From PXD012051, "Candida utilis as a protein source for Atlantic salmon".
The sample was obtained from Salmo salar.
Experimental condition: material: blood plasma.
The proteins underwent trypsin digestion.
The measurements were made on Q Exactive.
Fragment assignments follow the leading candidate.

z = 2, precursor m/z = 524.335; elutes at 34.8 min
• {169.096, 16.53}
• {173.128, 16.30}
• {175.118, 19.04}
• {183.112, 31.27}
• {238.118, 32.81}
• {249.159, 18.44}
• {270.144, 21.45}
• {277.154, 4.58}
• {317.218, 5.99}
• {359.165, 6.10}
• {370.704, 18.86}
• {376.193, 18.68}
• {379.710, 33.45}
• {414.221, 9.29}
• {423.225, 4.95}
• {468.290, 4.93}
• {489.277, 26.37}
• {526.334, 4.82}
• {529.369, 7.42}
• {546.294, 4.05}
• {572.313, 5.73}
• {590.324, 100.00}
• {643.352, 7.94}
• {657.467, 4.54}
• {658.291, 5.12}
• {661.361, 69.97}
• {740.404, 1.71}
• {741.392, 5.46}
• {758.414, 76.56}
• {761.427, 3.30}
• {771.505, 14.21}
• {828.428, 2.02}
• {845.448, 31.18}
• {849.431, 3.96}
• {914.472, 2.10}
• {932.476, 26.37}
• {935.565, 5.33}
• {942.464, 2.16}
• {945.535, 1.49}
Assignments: y3 (317.218), y5 (529.369), y6 (657.467), y7 (771.505), b2 (277.154), a2 (249.159)
Assignment: IYNKLVAVK, 0.90
Modified residues: none
Theoretical neutral mass: 1046.6488 Da
Matched intensity: 8%
Cleavages seen: 4 of 8
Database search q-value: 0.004
Likely also present: LSSPATLNSR [z=2] - y1 (175.118), y3 (376.193), y4 (489.277), y5 (590.324), y6 (661.361), y7 (758.414), y8 (845.448), y9 (932.476)